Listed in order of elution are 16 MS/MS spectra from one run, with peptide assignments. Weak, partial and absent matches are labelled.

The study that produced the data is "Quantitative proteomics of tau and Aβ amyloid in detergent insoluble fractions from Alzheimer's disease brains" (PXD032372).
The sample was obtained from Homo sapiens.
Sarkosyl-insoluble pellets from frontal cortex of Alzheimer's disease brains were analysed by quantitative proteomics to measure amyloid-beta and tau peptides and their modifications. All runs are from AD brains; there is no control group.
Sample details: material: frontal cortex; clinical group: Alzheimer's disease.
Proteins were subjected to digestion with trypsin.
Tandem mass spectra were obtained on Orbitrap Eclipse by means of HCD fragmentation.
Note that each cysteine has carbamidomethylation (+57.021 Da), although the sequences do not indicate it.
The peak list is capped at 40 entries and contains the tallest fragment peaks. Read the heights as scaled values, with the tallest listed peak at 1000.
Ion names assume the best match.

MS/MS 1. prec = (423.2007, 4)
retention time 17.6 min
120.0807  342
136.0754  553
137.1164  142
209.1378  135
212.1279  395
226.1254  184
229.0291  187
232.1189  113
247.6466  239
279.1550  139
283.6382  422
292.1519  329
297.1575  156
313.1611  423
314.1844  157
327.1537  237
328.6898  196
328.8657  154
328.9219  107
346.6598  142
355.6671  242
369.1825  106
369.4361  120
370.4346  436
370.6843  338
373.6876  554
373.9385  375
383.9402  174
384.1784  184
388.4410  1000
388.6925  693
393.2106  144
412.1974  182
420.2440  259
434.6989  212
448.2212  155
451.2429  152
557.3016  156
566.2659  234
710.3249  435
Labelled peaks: y4 = 566.27 | y5++ = 327.15 | Imm-F = 120.08
Best hit: AAWILTEDHSFEDR 60%
Neutral mass: 1688.774 Da

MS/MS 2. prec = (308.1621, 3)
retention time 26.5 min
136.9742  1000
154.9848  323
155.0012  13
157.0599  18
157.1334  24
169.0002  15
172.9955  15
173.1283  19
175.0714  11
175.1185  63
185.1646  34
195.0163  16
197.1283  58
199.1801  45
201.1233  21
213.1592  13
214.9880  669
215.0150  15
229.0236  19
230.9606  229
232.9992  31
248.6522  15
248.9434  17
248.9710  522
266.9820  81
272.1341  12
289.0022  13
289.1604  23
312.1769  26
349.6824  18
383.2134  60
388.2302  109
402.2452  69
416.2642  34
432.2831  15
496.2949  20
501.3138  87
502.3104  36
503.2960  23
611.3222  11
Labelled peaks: y1 = 175.12 | y3 = 416.26 | y4 = 503.30
Best hit: QQYSIQR 85%
Theoretical neutral mass: 921.4668 Da; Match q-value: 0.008; Neutral mass: 921.464 Da

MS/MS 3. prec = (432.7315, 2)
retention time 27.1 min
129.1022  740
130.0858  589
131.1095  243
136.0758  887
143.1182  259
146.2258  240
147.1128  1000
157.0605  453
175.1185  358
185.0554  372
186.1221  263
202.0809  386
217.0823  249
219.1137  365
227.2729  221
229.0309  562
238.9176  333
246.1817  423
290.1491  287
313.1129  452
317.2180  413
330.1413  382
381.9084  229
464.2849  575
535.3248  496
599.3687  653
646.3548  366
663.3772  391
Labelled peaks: y1 = 147.11 | y2 = 246.18 | y3 = 317.22 | y4 = 464.28 | y5 = 535.32 | y6 = 663.38 | b2 = 202.08 | b3 = 330.14 | y1-H2O = 129.10 | y1-NH3 = 130.09 | y6-NH3 = 646.35 | b2-NH3 = 185.06 | b3-NH3 = 313.11 | int AF = 219.11 | int AFA = 290.15
Best hit: SNQAFAVK 99%
Theoretical neutral mass: 863.4501 Da; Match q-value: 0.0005; Neutral mass: 863.448 Da

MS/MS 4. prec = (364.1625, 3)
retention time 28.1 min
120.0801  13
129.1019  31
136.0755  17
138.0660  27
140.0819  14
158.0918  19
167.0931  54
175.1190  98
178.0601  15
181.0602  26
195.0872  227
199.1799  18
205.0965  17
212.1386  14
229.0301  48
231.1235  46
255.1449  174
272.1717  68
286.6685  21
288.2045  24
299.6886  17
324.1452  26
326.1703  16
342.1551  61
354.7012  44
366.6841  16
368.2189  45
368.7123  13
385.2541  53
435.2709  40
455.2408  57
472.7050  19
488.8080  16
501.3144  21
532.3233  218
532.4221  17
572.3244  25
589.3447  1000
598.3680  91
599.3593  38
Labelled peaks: y1 = 175.12 | y2 = 288.20 | y3 = 435.27 | y4 = 572.32 | y4++ = 286.67 | y5++ = 366.68 | y1-NH3 = 158.09 | y7-NH3++ = 472.71 | Imm-F = 120.08
Best hit: EDNCHFLR 90%
Theoretical neutral mass: 1089.4662 Da; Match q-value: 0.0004; Neutral mass: 1089.466 Da

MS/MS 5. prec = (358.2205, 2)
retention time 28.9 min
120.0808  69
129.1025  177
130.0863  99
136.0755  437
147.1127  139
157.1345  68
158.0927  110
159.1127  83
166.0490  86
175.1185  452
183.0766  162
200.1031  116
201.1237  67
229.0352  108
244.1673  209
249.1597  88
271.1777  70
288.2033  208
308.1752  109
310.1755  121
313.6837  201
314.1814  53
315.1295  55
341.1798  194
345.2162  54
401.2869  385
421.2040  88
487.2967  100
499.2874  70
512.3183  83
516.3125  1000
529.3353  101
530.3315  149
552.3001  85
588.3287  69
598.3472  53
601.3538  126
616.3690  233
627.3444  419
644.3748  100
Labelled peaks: y1 = 147.11 | y2 = 244.17 | y3 = 345.22 | y5 = 529.34 | y6 = 616.37 | y1-H2O = 129.10 | y1-NH3 = 130.09 | y6-H2O = 598.35 | a2 = 159.11
Best hit: VSIATPK 90%
Theoretical neutral mass: 714.4276 Da; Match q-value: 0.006; Neutral mass: 714.426 Da

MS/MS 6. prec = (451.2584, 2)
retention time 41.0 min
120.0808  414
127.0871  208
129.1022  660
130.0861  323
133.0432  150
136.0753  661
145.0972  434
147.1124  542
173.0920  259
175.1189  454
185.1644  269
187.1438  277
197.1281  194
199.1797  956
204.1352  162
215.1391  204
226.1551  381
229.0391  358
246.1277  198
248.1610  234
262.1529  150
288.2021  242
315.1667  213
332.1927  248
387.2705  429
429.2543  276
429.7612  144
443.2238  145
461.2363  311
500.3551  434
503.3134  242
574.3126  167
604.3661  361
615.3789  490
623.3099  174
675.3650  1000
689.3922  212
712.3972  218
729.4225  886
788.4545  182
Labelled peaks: y1 = 175.12 | y2 = 288.20 | y3 = 387.27 | y4 = 500.36 | y5 = 615.38 | y6 = 729.42 | b2 = 173.09 | y6-NH3 = 712.40 | a2 = 145.10
Best hit: ATNDLVLR 99%
Theoretical neutral mass: 900.5029 Da; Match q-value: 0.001; Neutral mass: 900.502 Da

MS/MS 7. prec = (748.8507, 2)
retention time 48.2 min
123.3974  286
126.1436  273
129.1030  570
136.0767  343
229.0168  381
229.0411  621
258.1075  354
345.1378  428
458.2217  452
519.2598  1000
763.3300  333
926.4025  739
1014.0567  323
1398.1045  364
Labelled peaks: y4 = 519.26 | y6 = 763.33 | y7 = 926.40 | b4 = 458.22 | y1-H2O = 129.10 | int EQ = 258.11 | int SEQ = 345.14 | Imm-Y = 136.08
Best hit: LSEQIYEDPM[Oxidation]QK 90%
Theoretical neutral mass: 1495.6865 Da; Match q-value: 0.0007; Neutral mass: 1495.687 Da

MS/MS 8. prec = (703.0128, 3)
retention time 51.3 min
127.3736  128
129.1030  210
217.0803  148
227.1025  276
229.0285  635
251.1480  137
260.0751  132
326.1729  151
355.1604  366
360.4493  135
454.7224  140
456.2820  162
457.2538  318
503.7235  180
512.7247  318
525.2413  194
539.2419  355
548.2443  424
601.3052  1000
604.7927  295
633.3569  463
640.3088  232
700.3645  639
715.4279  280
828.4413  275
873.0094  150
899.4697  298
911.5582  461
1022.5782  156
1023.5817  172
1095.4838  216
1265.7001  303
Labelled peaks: y5 = 457.25 | y7 = 601.31 | y8 = 700.36 | y9 = 828.44 | y10 = 899.47 | b2 = 217.08 | b9++ = 512.72 | b10 = 1095.48 | b10++ = 548.24 | b11++ = 604.79 | b12++ = 640.31 | b9-H2O++ = 503.72 | b10-H2O++ = 539.24
Best hit: ESLFHSEHGALAQVGSPGAGR 90%
Theoretical neutral mass: 2106.0243 Da; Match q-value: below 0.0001; Neutral mass: 2106.017 Da

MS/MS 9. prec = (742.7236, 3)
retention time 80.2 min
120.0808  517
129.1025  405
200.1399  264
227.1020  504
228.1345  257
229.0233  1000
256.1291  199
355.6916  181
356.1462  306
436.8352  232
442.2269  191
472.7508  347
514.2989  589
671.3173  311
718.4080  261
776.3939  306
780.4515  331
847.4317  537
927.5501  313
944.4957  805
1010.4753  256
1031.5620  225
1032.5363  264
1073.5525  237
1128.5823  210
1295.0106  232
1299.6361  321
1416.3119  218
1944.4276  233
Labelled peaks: y6 = 718.41 | y7 = 847.43 | y8 = 944.50 | y8++ = 472.75 | y9 = 1073.55 | y11 = 1299.64 | b7 = 780.45 | y1-H2O = 129.10 | int PEE = 356.15 | Imm-F = 120.08
Best hit: IKNEPVVFPEEPEISEELK 90%
Theoretical neutral mass: 2225.1467 Da; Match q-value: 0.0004; Neutral mass: 2225.149 Da
Likely also present: TVEHGFPNQPSALAFDPELR, 3+, precursor 742.37. Ions: y4 = 514.30 | b6 = 671.32 | y6 = 776.39 | b9 = 1010.48

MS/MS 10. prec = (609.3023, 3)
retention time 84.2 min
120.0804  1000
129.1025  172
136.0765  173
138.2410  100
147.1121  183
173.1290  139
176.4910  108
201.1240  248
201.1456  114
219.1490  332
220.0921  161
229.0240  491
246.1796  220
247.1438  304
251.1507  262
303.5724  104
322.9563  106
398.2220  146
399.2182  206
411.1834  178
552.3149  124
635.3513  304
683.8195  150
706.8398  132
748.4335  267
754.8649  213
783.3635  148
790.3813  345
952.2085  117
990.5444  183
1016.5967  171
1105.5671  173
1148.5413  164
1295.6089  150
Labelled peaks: y1 = 147.11 | y2 = 246.18 | y6 = 783.36 | y9 = 1148.54 | y10 = 1295.61 | y11++ = 683.82 | y13++ = 754.86 | y14++ = 790.38 | b2 = 247.14 | y1-H2O = 129.10 | a2 = 219.15 | int HI = 251.15 | int HIC = 411.18 | Imm-F = 120.08
Best hit: VFAAAAFDHICTFEVK 99%
Theoretical neutral mass: 1824.8869 Da; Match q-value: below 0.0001; Neutral mass: 1824.885 Da

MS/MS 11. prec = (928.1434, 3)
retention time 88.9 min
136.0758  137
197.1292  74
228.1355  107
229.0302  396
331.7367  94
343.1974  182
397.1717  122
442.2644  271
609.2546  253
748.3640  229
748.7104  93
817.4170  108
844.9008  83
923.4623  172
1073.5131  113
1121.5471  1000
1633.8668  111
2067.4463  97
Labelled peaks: y16++ = 817.42 | y18++ = 923.46 | y22++ = 1121.55 | b3 = 343.20 | b4 = 442.26 | b2-H2O = 197.13 | int QV = 228.14 | int PPSD = 397.17 | int PPSDPD = 609.25
Best hit: TLQVVPPSDPDPLLASWHGGTGTSPPR 60%
Neutral mass: 2781.408 Da

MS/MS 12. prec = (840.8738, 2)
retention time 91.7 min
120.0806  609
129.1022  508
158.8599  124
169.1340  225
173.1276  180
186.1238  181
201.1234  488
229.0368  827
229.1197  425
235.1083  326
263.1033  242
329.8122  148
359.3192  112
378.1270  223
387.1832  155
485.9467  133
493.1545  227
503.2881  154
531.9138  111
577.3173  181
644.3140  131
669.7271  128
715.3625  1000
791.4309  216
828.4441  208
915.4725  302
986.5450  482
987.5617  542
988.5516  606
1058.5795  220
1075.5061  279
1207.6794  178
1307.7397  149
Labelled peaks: y4 = 503.29 | y6 = 715.36 | y7 = 828.44 | y8 = 915.47 | y9 = 1075.51 | b2 = 263.10 | b3 = 378.13 | b4 = 493.15 | y1-H2O = 129.10 | a2 = 235.11 | Imm-F = 120.08
Best hit: DFDDLCSLPDLNEK 99%
Theoretical neutral mass: 1679.7349 Da; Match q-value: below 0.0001; Neutral mass: 1679.733 Da

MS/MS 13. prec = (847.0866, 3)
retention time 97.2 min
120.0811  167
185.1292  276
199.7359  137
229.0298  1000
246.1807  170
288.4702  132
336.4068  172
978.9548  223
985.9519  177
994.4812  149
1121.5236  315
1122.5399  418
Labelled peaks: y2 = 246.18 | y8 = 994.48 | y17++ = 978.95 | y20++ = 1121.52 | b2 = 185.13 | Imm-F = 120.08
Best hit: LAIGVEGGFDLSEEKFELDEDVK 60%
Neutral mass: 2538.238 Da

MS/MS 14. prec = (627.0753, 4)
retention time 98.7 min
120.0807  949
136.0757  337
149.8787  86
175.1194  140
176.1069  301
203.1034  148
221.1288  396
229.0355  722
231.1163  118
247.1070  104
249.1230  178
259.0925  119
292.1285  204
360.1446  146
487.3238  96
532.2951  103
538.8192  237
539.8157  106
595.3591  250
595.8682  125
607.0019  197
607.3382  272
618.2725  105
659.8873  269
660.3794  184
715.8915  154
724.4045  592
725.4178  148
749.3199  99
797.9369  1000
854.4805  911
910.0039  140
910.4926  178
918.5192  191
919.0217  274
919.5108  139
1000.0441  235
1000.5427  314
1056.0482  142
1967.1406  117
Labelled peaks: y1 = 175.12 | y10++ = 538.82 | y11++ = 595.36 | y12++ = 659.89 | y13++ = 724.40 | y14++ = 797.94 | y14+++ = 532.30 | y15++ = 854.48 | y16++ = 918.52 | y17++ = 1000.04 | b2 = 249.12 | y13-NH3++ = 715.89 | y16-NH3++ = 910.00 | y18-NH3++ = 1056.05 | b2-H2O = 231.12 | a2 = 221.13 | int EE = 259.09 | int YQ = 292.13 | Imm-F = 120.08 | Imm-Y = 136.08 | y16++ 13C = 919.02 | y17++ 13C = 1000.54
Best hit: FTEEYQLFEELGKGAFSVVRR 99%
Theoretical neutral mass: 2504.2700 Da; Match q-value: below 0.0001; Neutral mass: 2504.272 Da

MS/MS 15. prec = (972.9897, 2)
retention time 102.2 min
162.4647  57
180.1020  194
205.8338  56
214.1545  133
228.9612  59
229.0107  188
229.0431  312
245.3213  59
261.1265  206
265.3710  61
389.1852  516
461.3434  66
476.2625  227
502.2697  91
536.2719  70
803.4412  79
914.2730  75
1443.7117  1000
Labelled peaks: y4 = 476.26 | y7 = 803.44 | y13 = 1443.71 | b2 = 261.13 | b3 = 389.19 | b4 = 502.27
Best hit: LM[Oxidation]QIPDEEGIVIDGFPR 90%
Theoretical neutral mass: 1943.9663 Da; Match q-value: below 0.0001; Neutral mass: 1943.965 Da

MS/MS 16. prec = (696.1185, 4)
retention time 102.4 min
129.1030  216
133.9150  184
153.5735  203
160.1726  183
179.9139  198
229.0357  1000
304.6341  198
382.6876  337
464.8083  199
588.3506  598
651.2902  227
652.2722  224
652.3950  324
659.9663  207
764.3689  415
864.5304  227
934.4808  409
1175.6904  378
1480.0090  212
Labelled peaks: y5 = 652.40 | y7 = 864.53 | y10 = 1175.69 | y10++ = 588.35 | b5 = 651.29 | b6 = 764.37 | b6++ = 382.69 | b8 = 934.48
Best hit: HEQQQLLGVEEVTDPDVVLHNLLR 90%
Theoretical neutral mass: 2780.4457 Da; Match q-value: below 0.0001; Neutral mass: 2780.445 Da